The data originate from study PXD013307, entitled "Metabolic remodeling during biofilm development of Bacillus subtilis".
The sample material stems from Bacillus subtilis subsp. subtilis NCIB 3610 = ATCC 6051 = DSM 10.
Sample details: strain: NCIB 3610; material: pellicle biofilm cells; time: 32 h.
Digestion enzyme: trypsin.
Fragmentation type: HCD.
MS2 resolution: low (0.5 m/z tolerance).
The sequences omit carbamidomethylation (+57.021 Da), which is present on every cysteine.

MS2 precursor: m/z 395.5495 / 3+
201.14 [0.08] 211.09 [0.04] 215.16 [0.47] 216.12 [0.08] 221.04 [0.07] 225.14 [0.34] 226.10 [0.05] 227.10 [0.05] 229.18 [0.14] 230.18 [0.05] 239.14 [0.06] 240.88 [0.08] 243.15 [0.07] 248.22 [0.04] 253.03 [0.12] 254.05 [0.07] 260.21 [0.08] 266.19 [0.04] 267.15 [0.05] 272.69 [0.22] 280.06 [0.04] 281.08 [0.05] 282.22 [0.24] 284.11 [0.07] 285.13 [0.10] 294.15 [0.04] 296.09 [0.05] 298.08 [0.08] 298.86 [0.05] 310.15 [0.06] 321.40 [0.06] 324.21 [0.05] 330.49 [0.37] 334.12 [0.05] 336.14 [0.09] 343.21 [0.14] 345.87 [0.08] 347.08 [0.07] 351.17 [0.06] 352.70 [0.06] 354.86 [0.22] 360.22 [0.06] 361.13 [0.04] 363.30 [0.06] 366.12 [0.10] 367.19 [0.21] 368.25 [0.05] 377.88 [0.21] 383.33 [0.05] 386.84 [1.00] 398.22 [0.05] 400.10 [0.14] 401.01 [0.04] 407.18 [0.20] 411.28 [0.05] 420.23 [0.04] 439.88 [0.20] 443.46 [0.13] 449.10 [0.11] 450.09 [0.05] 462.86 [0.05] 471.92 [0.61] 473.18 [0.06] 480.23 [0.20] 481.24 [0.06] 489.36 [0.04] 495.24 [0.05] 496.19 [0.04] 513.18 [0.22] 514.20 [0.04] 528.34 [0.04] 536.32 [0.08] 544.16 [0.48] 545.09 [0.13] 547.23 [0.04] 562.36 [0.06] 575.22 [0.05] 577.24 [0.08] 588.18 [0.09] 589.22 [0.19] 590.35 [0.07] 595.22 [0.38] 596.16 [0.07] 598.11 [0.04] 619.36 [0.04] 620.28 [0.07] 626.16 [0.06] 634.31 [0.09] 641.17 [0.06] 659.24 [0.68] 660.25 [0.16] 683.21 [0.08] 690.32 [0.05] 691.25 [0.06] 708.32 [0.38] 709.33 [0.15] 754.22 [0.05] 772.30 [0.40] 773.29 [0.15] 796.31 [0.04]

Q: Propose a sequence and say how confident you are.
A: ELGIIDHM[Oxidation]IK
P(correct): 0.99
Runners-up: nothing close

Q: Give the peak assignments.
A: 260.21 = y(2) | 407.18 = y(3) | 544.16 = y(4) | 272.69 = y(4) 2+ | 659.24 = y(5) | 330.49 = y(5) 2+ | 772.30 = y(6) | 386.84 = y(6) 2+ | 443.46 = y(7) 2+ | 471.92 = y(8) 2+ | 225.14 = b(2)-H2O | 215.16 = a(2) | 545.09 = y(4) isotope | 660.25 = y(5) isotope | 773.29 = y(6) isotope

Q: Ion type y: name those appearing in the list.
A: y2, y3, y4, y5, y6, y7 and y8.

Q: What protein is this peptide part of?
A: Acetyl-coenzyme A carboxylase carboxyl transferase subunit alpha (accA, O34847), residues 256 to 265.

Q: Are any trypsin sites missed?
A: None.